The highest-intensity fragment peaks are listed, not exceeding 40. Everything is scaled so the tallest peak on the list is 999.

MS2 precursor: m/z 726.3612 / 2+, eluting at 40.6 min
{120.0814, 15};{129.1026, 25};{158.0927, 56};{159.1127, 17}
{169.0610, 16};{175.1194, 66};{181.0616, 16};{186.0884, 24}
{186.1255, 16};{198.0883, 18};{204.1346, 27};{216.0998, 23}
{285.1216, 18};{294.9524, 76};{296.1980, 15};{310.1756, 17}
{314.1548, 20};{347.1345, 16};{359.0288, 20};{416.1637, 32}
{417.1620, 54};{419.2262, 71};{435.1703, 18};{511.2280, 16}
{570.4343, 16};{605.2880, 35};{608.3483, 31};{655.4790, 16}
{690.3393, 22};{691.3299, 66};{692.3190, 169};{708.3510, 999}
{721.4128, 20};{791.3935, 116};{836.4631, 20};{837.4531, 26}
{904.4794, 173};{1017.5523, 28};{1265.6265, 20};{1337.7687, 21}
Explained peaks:
m/z 204.1346: y2
m/z 419.2262: y5
m/z 605.2880: y7
m/z 692.3190: y8
m/z 791.3935: y9
m/z 904.4794: y10
m/z 1017.5523: y11
m/z 347.1345: b3
m/z 129.1026: y1-H2O
m/z 186.1255: y2-H2O
m/z 416.1637: b4-H2O
m/z 186.0884: GAG internal
m/z 198.0883: SGA-H2O internal
m/z 216.0998: SGA internal
Peptide: MSQSIIVSGESGAGK picked at isotope +1 - highly likely, 90%
PTMs: none
Elemental formula: C59H103N17O23S
Explained intensity: 31%
Bonds covered: 8 of 14
Taxon: Homo sapiens
Precursor neutral mass: 1450.708 Da (M+1 peak)

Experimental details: Origin (species): Homo sapiens. Protease: trypsin. The peptide ions were fragmented by HCD.